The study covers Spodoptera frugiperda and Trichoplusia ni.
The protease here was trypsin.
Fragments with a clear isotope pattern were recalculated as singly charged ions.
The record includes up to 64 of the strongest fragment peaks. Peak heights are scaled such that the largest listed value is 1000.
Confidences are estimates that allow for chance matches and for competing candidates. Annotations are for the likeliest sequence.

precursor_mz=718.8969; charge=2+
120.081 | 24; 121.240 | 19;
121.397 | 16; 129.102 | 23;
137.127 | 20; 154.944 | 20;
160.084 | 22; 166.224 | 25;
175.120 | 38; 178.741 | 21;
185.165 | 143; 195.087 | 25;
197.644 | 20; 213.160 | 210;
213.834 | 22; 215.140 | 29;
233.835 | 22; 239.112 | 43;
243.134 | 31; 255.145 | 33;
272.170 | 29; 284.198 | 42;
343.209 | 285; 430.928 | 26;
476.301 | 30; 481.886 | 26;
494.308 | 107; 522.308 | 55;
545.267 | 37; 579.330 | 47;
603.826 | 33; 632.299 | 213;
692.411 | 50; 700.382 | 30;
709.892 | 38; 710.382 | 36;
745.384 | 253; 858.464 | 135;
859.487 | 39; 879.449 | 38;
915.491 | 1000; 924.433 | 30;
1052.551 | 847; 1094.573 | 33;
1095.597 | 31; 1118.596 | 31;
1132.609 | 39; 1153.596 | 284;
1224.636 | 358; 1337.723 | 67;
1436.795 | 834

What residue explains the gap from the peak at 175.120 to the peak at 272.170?
gap=97.050; residue=proline (P); residue mass=97.053

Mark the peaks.
175.120 [y1], 272.170 [y2], 343.209 [y3], 545.267 [y5], 632.299 [y6], 745.384 [y7], 858.464 [y8], 915.491 [y9], 1052.551 [y10], 1153.596 [y11], 1224.636 [y12], 1337.723 [y13], 213.160 [b2], 284.198 [b3], 522.308 [b5], 579.330 [b6], 692.411 [b7], 1094.573 [b11], 255.145 [y2-NH3], 603.826 [y12-H2O 2+], 185.165 [a2], 494.308 [a5], 709.892 [p-H2O 2+], 710.382 [p-NH3 2+], 1436.795 [p], 195.087 [int(HG)], 239.112 [int(TH)]

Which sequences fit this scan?
VLATHGLLSSDAPR, probability 99%

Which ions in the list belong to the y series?
y1, y2, y3, y5, y6, y7, y8, y9, y10, y11, y12 and y13.

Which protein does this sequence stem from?
SFRICE_005562 (SFRICE_005562, A0A2H1VT34, Spodoptera frugiperda), residues 308 to 321; the same sequence is also encoded elsewhere (other genes: 2).

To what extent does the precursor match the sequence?
The error is +0.6 ppm, given a calculated m/z of 718.8964.

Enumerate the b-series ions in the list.
b2, b3, b5, b6, b7 and b11.